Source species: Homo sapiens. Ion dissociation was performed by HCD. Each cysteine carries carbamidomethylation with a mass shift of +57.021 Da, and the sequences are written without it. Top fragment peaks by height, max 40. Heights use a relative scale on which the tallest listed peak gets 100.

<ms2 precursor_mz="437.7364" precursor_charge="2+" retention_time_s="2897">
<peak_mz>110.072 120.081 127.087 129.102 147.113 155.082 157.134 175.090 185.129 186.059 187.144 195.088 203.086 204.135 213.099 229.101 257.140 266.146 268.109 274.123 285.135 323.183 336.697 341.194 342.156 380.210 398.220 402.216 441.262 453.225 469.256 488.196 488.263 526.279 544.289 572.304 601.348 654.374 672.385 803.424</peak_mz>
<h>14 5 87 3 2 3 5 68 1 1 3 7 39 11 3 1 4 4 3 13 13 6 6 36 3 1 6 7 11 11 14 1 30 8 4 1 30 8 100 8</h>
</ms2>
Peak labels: 147.113 (y1+ +K); 204.135 (y2+ +G); 341.194 (y3+ +H); 488.263 (y4+ +F); 601.348 (y5+ +L); 672.385 (y6+ +A); 336.697 (y6++); 803.424 (y7+ +M); 402.216 (y7++); 203.086 (b2+ +AM); 274.123 (b3+ +A); 129.102 (y1-H2O+); 323.183 (y3-H2O+); 175.090 (a2+); 157.134 (internal AL-CO); 185.129 (internal AL); 195.088 (internal HG); 257.140 (internal FH-CO); 285.135 (internal FH); 342.156 (internal FHG); 398.220 (internal LFH); 469.256 (internal ALFH); 110.072 (H immonium); 120.081 (F immonium)
Likeliest peptide: AMALFHGK [confident, 99%]
Mods: none
Intensity explained: 74%
Bonds covered: 7 of 7
Precursor neutral mass: 873.458 Da
Stretches of unproven order: none